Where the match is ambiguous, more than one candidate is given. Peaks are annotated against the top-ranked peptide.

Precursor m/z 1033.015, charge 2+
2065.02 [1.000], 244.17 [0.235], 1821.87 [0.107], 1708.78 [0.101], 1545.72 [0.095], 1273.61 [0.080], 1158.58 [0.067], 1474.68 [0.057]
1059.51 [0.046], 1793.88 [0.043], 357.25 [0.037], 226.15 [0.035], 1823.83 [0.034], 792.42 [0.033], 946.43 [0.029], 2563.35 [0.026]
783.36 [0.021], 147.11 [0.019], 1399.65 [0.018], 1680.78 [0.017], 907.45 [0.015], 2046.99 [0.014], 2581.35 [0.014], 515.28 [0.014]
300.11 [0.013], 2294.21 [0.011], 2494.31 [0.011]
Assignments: y1 at 147.11 | y2 at 244.17 | y3 at 357.25 | y8 at 792.42 | y9 at 907.45 | b2 at 300.11 | b6 at 783.36 | b7 at 946.43 | b8 at 1059.51 | b9 at 1158.58 | b10 at 1273.61 | b13 at 1474.68 | b14 at 1545.72 | b15 at 1708.78 | b16 at 1821.87 | y2-H2O at 226.15 | b12-H2O at 1399.65 | a15 at 1680.78 | a16 at 1793.88 | prec at 2065.02
Call: C[+39.9949]RLPC[+57.0215]IYLVDSGGAYLPK (prob. 75%)
Observed mass: 2064.015 Da

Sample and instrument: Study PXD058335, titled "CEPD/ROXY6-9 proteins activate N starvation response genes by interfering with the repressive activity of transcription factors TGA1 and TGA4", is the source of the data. Sample source (organism): Arabidopsis thaliana. Roots labeled with 150 µM biotin for 1 h; streptavidin bead enrichment of biotinylated proteins, SDS-PAGE in-gel trypsin digest, C18 StageTip cleanup; nanoLC-MS/MS on Q Exactive HF, DDA top10 HCD. Conditions of this sample: strain: Col-0; material: root; treatment: biotin 150 µM, 1 h; extract: streptavidin pull-down of biotinylated proteins. Proteins were subjected to digestion with trypsin. Instrument | Q Exactive HF. Fragment peaks have been charge-reduced to 1+ wherever their charge could be determined.